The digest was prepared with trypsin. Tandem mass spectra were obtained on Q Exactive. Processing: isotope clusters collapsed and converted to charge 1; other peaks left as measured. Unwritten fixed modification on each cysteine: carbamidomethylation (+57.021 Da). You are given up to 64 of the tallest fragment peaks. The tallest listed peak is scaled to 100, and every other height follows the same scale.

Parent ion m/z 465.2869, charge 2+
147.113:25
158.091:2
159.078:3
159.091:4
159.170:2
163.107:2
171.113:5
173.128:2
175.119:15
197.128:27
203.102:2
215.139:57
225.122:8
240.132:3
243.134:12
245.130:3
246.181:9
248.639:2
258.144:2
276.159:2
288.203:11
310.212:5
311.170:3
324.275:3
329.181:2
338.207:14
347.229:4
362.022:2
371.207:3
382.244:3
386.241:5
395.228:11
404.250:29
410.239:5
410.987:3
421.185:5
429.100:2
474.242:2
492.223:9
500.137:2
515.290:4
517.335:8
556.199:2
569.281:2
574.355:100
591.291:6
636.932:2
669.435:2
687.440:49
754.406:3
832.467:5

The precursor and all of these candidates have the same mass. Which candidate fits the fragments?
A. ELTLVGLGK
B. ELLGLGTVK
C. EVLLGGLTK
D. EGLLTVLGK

The peptide is ELLGLGTVK (B).

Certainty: 99%
Fragment annotation:
m/z 147.113: y1
m/z 246.181: y2
m/z 347.229: y3
m/z 404.250: y4
m/z 517.335: y5
m/z 574.355: y6
m/z 687.440: y7
m/z 243.134: b2
m/z 386.241: y4-H2O
m/z 669.435: y7-H2O
m/z 225.122: b2-H2O
m/z 338.207: b3-H2O
m/z 395.228: b4-H2O
m/z 215.139: a2
m/z 159.078: internal GT
m/z 171.113: internal LG
m/z 240.132: internal GTV-H2O
m/z 258.144: internal GTV
m/z 329.181: internal GLGT